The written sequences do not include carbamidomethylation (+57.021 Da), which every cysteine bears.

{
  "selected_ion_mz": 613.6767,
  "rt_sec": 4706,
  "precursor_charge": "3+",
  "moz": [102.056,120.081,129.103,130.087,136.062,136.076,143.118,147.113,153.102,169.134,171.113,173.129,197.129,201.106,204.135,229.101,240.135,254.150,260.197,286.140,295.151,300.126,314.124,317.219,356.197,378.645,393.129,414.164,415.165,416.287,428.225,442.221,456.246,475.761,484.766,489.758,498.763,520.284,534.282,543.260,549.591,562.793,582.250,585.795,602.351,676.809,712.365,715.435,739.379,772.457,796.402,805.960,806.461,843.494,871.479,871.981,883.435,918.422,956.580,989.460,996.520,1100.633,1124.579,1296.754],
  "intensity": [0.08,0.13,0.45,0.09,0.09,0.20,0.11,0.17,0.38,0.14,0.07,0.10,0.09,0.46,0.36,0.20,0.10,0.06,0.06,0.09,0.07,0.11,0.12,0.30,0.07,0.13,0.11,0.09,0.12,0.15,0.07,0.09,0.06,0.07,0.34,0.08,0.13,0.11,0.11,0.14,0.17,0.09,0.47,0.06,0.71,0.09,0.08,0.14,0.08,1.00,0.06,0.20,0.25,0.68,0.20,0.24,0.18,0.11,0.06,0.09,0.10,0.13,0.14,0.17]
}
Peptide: PMGEKPVGSLAGIGEVLGK [0.99]
Modified residues: none; Monoisotopic mass: 1837.9972 Da; Explained intensity: 70%; Source protein: Barrier-to-autointegration factor (BANF1, O75531); Position in protein: 14-32; Organism: Homo sapiens; Order not fixed by the main ion series: G3-E4, P6-V7, G14-E15
Marked peaks:
m/z 772.457: y8
m/z 602.351: y6
m/z 843.494: y9
m/z 201.106: a2
m/z 129.103: y1-H2O
m/z 204.135: y2
m/z 317.219: y3
m/z 806.461: y17^2+ isotope
m/z 871.981: y18^2+ isotope
m/z 229.101: b2
m/z 871.479: y18^2+
m/z 805.960: y17^2+
m/z 883.435: b9
m/z 147.113: y1
m/z 1296.754: y14
m/z 416.287: y4
m/z 715.435: y7
m/z 1124.579: b12
m/z 543.260: b5
m/z 169.134: internal-PV-CO
m/z 1100.633: y12
m/z 498.763: b10^2+
m/z 415.165: b4
m/z 534.282: b11^2+
m/z 143.118: internal-GI-CO
m/z 996.520: b10
m/z 286.140: internal-GEV
m/z 562.793: b12^2+
m/z 197.129: internal-PV
m/z 130.087: y1-NH3
m/z 442.221: b9^2+
m/z 489.758: b10-H2O^2+
m/z 739.379: b7
m/z 712.365: b15^2+
m/z 102.056: imm E
m/z 171.113: internal-GI
m/z 254.150: internal-PVG
m/z 956.580: y10
m/z 796.402: b8

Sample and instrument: The material is from Homo sapiens. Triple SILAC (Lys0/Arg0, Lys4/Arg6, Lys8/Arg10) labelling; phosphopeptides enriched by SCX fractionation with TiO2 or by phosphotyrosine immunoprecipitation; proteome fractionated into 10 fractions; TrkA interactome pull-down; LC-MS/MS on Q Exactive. The sample: strain: SH-SY5Y; material: cells; genotype: tetracycline-inducible TrkA expression, induced; treatment: NGF, unstimulated control (SILAC mix); method: Q Exactive, triple SILAC labelling; extract: phosphopeptides, SCX fractionation and TiO2 enrichment; silac time points: 0, 10, 45 min; fraction: SCX S07_S08. Ions fragmented via HCD.